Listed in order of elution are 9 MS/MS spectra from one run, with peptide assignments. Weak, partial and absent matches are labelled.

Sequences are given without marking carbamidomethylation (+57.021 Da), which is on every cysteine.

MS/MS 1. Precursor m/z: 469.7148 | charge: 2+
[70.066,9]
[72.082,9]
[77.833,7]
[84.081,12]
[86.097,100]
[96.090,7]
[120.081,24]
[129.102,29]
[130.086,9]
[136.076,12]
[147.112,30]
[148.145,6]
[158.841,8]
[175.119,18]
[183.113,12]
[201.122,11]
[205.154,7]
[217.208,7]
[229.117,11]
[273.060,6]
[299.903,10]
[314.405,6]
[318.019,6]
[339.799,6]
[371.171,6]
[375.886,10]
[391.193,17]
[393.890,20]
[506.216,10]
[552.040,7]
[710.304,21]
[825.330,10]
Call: LDGFDSER
Match probability: 99%
Could also be: nothing close
Annotation: 86.10 is imm. L/I | 120.08 is imm. F | 175.12 is y1 | 201.12 is a2 | 229.12 is b2 | 391.19 is y3 | 506.22 is y4 | 710.30 is y6 | 825.33 is y7

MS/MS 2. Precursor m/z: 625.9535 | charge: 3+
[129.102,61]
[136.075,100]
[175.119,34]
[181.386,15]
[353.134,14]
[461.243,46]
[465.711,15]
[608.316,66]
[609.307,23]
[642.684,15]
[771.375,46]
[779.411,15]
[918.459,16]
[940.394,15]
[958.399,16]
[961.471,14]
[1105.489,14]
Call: YGQQHADGTFYFTNAR
Match probability: 90%
Could also be: nothing close
Annotation: 136.08 is imm. Y | 175.12 is y1 | 461.24 is y4 | 608.32 is y5 | 771.38 is y6 | 918.46 is y7 | 940.39 is b9-H2O | 958.40 is b9 | 1105.49 is b10

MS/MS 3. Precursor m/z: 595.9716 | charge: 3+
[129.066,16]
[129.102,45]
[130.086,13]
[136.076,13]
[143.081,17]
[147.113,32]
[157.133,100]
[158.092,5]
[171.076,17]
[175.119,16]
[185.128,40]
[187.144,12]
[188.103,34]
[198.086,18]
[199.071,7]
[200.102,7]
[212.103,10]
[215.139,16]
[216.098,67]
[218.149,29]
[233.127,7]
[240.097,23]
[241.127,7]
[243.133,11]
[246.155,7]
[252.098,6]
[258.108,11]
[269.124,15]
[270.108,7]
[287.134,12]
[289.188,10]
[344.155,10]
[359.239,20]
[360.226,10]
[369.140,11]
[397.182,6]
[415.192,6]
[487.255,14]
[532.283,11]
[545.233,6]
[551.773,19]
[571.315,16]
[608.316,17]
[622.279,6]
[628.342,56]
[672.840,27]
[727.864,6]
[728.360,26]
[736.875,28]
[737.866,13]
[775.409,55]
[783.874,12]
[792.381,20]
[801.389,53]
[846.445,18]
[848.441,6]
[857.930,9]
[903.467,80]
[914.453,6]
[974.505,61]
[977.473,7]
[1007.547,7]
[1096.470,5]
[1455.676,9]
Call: ALEQEIEEREAQAAAK
Match probability: 99%
Could also be: nothing close
Annotation: 129.10 is y1-H2O | 130.09 is y1-NH3 | 147.11 is y1 | 157.13 is a2 | 185.13 is b2 | 218.15 is y2 | 289.19 is y3 | 360.23 is y4 | 487.26 is y9(2+) | 551.77 is y10(2+) | 608.32 is y11(2+) | 672.84 is y12(2+) | 727.86 is y13-H2O(2+) | 728.36 is y13-NH3(2+) | 736.88 is y13(2+) | 792.38 is y14-H2O(2+) | 801.39 is y14(2+) | 857.93 is y15(2+)
Probable co-eluting peptide: NTAGAFGPDLAR [z=2] - 175.12 is y1 | 216.10 is b2 | 246.16 is y2 | 287.13 is b3 | 344.16 is b4 | 359.24 is y3 | 415.19 is b5 | 571.32 is y5 | 628.34 is y6 | 775.41 is y7 | 846.45 is y8 | 903.47 is y9 | 974.51 is y10

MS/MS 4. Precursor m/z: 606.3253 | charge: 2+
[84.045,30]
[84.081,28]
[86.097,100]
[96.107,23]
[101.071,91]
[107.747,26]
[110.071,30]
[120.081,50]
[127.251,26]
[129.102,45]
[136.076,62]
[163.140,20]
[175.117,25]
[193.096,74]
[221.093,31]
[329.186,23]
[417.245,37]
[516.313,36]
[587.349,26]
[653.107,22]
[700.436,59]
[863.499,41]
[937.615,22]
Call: GYQYLAVAQAK
Match probability: 99%
Could also be: nothing close
Annotation: 84.05 is imm. Q-NH3 | 84.08 is imm. K-NH3 | 86.10 is imm. L/I | 101.07 is imm. Q | 129.10 is y1-H2O | 136.08 is imm. Y | 193.10 is a2 | 221.09 is b2 | 329.19 is y3-NH3 | 417.25 is y4 | 516.31 is y5 | 587.35 is y6 | 700.44 is y7 | 863.50 is y8

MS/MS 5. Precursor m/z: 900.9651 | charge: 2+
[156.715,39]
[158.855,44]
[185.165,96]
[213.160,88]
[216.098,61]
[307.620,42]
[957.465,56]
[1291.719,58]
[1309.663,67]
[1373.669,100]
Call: LVSQPTFATGLM[+15.9949]SGFTK
Match probability: 60%
Could also be: nothing close
Annotation: 185.17 is a2 | 213.16 is b2 | 216.10 is int. SQ | 957.47 is y9 | 1373.67 is y13

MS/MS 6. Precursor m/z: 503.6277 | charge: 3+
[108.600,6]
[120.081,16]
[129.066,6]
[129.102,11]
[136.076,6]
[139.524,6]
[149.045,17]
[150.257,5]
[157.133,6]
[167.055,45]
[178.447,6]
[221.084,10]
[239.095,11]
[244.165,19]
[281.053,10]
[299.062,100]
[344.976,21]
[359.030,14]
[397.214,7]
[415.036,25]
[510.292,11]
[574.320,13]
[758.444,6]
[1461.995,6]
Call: IPVEALQALASATPK
Match probability: 90%
Could also be: nothing close
Annotation: 129.10 is y1-H2O | 244.17 is y2 | 510.29 is b5 | 574.32 is y6 | 758.44 is y8

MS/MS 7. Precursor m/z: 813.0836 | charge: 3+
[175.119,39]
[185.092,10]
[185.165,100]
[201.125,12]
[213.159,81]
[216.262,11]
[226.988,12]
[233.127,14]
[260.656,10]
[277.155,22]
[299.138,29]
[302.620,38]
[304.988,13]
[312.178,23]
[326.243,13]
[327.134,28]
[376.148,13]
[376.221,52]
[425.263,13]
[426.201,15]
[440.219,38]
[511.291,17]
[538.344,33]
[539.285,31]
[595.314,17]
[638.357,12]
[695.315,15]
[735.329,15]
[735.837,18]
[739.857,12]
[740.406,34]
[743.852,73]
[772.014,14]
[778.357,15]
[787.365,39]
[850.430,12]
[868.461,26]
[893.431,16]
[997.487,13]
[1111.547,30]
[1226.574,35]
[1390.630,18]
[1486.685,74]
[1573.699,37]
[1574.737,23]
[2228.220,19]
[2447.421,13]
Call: IVYYIVLSPYDNEQSDLLHR
Match probability: 99%
Could also be: nothing close
Annotation: 175.12 is y1 | 185.09 is int. SP | 185.17 is a2 | 201.13 is int. LS | 213.16 is b2 | 277.16 is int. YI | 299.14 is int. YY-CO | 312.18 is y2 | 326.24 is int. IVL | 327.13 is int. YY | 376.15 is int. PYD | 376.22 is b3 | 425.26 is y3 | 426.20 is int. VYY | 440.22 is int. YYI | 511.29 is a4 | 538.34 is y4 | 539.29 is b4 | 695.32 is y11(2+) | 735.33 is y12-NH3(2+) | 735.84 is y12-NH3(2+) iso1 | 740.41 is y6 | 743.85 is y12(2+) | 778.36 is y13-H2O(2+) | 787.37 is y13(2+) | 868.46 is y7 | 893.43 is y15(2+) | 1111.55 is y9 | 1226.57 is y10 | 1486.69 is y12 | 1573.70 is y13

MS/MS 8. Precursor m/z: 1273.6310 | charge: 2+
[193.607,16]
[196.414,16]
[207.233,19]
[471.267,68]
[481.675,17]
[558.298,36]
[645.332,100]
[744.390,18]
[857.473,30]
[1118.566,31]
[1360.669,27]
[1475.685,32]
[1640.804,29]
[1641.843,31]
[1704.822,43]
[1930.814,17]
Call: GQLGASNTITQDLENM[+15.9949]LVSSPAAGR
Match probability: 90%
Could also be: nothing close
Annotation: 471.27 is y5 | 558.30 is y6 | 645.33 is y7 | 744.39 is y8 | 857.47 is y9 | 1118.57 is y11 | 1360.67 is y13 | 1704.82 is y16

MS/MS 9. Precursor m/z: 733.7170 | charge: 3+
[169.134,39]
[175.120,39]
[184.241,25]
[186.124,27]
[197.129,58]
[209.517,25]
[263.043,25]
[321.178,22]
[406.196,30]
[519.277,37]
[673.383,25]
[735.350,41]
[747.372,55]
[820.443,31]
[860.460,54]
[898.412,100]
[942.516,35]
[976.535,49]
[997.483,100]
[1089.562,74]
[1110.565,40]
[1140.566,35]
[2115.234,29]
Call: FTNRDIITQIVYSEISGDK
Match probability: 90%
Could also be: nothing close
Annotation: 406.20 is y4 | 735.35 is y7 | 747.37 is b6 | 860.46 is b7 | 898.41 is y8 | 997.48 is y9 | 1089.56 is b9 | 1110.57 is y10

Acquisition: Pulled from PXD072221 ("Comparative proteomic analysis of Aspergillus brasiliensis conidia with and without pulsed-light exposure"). Sample: Aspergillus brasiliensis CBS 101740. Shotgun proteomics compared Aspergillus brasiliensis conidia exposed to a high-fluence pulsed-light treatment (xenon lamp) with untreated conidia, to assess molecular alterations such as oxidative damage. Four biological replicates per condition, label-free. Sample details: strain: CBS 101740; material: conidia; treatment: pulsed light; dose: 1.24 J/cm2. The digest was prepared with trypsin. Which instrument? Q Exactive HF.